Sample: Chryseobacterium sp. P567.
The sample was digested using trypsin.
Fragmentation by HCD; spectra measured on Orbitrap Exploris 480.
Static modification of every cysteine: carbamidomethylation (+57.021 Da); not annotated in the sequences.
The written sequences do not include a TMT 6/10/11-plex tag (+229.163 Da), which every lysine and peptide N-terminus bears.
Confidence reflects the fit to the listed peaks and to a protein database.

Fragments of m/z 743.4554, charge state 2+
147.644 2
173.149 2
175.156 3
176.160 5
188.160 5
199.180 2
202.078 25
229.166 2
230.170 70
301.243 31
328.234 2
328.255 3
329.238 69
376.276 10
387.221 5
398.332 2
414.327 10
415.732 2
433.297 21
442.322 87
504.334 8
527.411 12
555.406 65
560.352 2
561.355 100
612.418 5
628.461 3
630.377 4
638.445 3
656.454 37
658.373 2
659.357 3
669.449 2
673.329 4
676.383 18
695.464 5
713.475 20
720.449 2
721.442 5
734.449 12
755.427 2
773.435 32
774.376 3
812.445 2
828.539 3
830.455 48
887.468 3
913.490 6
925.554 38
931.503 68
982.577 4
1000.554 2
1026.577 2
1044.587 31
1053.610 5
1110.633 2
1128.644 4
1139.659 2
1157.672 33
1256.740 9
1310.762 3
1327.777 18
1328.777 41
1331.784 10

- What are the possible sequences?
  VLITGPN[Deamidated]GAGK
Probability: 0.99

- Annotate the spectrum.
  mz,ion
376.276,y1+
433.297,y2+
504.334,y3+
561.355,y4+
676.383,y5+
773.435,y6+
387.221,y6++
830.455,y7+
415.732,y7++
931.503,y8+
1044.587,y9+
1157.672,y10+
329.238,b1+
442.322,b2+
555.406,b3+
656.454,b4+
713.475,b5+
925.554,b7+
982.577,b8+
1053.610,b9+
1110.633,b10+
659.357,y5-NH3+
913.490,y8-H2O+
1026.577,y9-H2O+
1139.659,y10-H2O+
638.445,b4-H2O+
695.464,b5-H2O+
301.243,a1+
414.327,a2+
527.411,a3+
628.461,a4+
734.449,prec-H2O++
230.170,cleaved tag